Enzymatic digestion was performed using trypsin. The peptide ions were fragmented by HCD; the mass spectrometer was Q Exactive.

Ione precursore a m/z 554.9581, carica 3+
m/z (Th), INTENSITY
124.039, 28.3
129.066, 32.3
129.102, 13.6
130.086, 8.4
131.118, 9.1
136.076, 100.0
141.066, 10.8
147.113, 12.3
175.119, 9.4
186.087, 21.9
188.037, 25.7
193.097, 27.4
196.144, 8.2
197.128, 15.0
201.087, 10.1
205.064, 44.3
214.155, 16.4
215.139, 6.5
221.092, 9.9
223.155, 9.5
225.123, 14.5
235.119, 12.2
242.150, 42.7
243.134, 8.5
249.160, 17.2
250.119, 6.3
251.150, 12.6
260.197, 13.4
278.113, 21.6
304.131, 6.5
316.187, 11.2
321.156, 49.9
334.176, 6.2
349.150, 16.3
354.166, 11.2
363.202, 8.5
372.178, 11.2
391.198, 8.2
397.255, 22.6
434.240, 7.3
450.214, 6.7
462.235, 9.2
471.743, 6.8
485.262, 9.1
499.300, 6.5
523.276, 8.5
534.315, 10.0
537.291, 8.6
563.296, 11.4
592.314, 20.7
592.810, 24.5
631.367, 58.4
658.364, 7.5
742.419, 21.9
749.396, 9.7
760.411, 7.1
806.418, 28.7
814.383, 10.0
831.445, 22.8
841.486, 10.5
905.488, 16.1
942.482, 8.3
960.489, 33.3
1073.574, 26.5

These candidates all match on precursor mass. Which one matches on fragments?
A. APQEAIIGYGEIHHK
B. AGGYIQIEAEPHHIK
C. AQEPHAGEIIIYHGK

The answer is AGGYIQIEAEPHHIK, option B. The counts of b and y ions that match are 2 for A, 15 for B and 1 for C.

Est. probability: 99%
Peak labels: 129.066 is b2, 129.102 is y1-H2O, 130.086 is y1-NH3, 136.076 is immonium Y, 147.113 is y1, 186.087 is b3, 193.097 is int GY-CO, 201.087 is int EA, 214.155 is int IQ-CO, 215.139 is int IE-CO, 221.092 is int GY, 223.155 is int HI-CO, 225.123 is int IE-H2O, 235.119 is int PH, 242.150 is int IQ, 243.134 is int IE, 251.150 is int HI, 260.197 is y2, 278.113 is int GGY, 316.187 is y5 2+, 321.156 is a4, 334.176 is int GYI, 349.150 is b4, 372.178 is int PHH, 391.198 is int GGYI, 397.255 is y3, 434.240 is a5, 462.235 is b5, 471.743 is y8-H2O 2+, 485.262 is int PHHI, 534.315 is y4, 537.291 is y9 2+, 592.314 is y10-H2O 2+, 592.810 is y10-NH3 2+, 631.367 is y5, 760.411 is y6, 831.445 is y7, 942.482 is y8-H2O, 960.489 is y8, 1073.574 is y9
Likely interfering peptide: GM[+15.9949]VGSVLM[+15.9949]QR (2+), giving 175.119 is y1, 205.064 is b2, 304.131 is b3, 450.214 is y3, 563.296 is y4, 749.396 is y6, 806.418 is y7, 905.488 is y8